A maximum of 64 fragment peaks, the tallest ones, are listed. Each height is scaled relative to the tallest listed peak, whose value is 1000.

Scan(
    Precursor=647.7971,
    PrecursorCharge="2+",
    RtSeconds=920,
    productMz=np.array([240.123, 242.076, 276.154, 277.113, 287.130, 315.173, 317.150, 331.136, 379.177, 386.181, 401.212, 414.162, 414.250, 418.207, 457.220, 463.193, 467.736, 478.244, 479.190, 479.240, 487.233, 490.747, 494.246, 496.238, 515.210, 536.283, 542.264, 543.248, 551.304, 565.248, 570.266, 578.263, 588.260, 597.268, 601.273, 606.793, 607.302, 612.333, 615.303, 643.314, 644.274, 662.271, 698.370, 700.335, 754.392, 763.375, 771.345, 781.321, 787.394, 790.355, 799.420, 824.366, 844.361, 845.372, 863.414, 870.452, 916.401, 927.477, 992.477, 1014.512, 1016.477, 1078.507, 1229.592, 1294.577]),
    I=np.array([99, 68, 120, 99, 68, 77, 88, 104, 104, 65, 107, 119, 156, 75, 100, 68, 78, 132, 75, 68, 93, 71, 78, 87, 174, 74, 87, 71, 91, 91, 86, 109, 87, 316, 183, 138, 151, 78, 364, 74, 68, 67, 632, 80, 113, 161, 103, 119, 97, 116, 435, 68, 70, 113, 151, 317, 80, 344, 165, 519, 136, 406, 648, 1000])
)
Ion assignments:
y3 +GM[Oxidation]R	379.177
y4 +V	478.244
y5 +H	615.303
y7 +TF	863.414
y8 2+ +A	467.736
y9 2+ +G	496.238
y10 +S	1078.507
y11 2+ +D	597.268
b9	916.401
y5-CH4SO	551.304
y6-CH4SO	698.370
y7-CH4SO	799.420
y8-CH4SO	870.452
y9-CH4SO	927.477
y9-H2O 2+	487.233
y10-CH4SO	1014.512
y11-H2O 2+	588.260
b5-H2O	414.162
b6-H2O	515.210
b7-H2O	662.271
prec	1294.577
internal-TFH	386.181
internal-ATFH	457.220
Candidate: TDSGATFHVGM[Oxidation]R, confident, 99%
Formula: C53H83N17O19S; Error: +1.9 ppm; Bonds covered: 8 of 11; Residues whose order the peaks leave open: T6-F7, G10-R12

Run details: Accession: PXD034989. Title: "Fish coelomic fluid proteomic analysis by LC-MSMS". Digestion enzyme: trypsin. Mass spectrometer: timsTOF Pro.